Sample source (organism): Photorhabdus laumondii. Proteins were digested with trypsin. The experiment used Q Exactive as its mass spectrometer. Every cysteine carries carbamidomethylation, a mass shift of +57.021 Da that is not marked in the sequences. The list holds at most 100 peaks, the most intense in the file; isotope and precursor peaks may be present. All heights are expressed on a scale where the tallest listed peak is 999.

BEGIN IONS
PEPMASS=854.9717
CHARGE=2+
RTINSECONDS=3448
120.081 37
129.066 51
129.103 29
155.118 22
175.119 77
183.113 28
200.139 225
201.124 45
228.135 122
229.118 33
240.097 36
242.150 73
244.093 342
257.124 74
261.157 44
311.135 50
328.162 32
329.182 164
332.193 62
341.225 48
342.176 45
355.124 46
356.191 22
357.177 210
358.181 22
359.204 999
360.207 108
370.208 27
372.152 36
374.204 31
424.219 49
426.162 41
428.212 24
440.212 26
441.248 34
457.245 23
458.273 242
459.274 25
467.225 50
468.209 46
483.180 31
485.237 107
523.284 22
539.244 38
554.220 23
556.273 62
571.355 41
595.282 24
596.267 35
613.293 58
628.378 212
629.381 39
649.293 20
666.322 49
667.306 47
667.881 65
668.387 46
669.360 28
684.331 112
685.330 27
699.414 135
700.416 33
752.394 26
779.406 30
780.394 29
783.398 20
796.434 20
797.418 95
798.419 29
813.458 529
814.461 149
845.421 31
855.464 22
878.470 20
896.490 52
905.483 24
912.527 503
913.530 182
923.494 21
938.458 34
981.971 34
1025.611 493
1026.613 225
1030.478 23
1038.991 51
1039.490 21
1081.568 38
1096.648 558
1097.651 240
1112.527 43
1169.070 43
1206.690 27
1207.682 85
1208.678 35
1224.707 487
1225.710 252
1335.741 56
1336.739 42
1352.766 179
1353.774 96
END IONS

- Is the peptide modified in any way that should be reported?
  No, nothing to report.

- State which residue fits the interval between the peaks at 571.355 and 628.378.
  Difference 57.023, in line with glycine (G) (residue mass 57.021).

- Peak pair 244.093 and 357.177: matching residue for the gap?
  A difference of 113.084 is observed; it matches leucine or isoleucine (L/I), residue mass 113.084.

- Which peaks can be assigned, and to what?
  b2 = 129.066; y1 = 175.119; internal DL-CO = 201.124; internal DL = 229.118; internal LQ = 242.150; b3 = 244.093; internal QQ = 257.124; internal QQA = 328.162; a4 = 329.182; y3-NH3 = 342.176; internal NAGL = 356.191; b4 = 357.177; b4 isotope = 358.181; y3 = 359.204; y3 isotope = 360.207; internal LQQ = 370.208; internal ADLQ = 428.212; y4-NH3 = 441.248; a5 = 457.245; y4 = 458.273; y4 isotope = 459.274; b5-H2O = 467.225; b5-NH3 = 468.209; b5 = 485.237; y5 = 571.355; b6-H2O = 595.282; b6-NH3 = 596.267; b6 = 613.293; y6 = 628.378; y6 isotope = 629.381; b7-H2O = 666.322; b7-NH3 = 667.306; y13-H2O++ = 667.881; y13-H2O++ isotope = 668.387; b7 = 684.331; b7 isotope = 685.330; y7 = 699.414; y7 isotope = 700.416; b8-H2O = 779.406; b8-NH3 = 780.394; y8-NH3 = 796.434; b8 = 797.418; b8 isotope = 798.419; y8 = 813.458; y8 isotope = 814.461; b9-H2O = 878.470; b9 = 896.490; y9 = 912.527; y9 isotope = 913.530; y10 = 1025.611; y10 isotope = 1026.613; b11 = 1081.568; y11 = 1096.648; y11 isotope = 1097.651; y12-H2O = 1206.690; y12-NH3 = 1207.682; y12-NH3 isotope = 1208.678; y12 = 1224.707; y12 isotope = 1225.710; y13-NH3 = 1335.741; y13-NH3 isotope = 1336.739; y13 = 1352.766; y13 isotope = 1353.774

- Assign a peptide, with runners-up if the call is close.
  GADLQQALVNAGLVPSR
Confidence: 99%

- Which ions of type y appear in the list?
  y1, y3, y4, y5, y6, y7, y8, y9, y10, y11, y12 and y13.

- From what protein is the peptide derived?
  Tyrosine--tRNA ligase 1 (tyrS1, Q7N3W6), residues 356 to 372.

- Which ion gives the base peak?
  The signal at m/z 359.204 is annotated y3: the last 3 residues (PSR), charge 1+.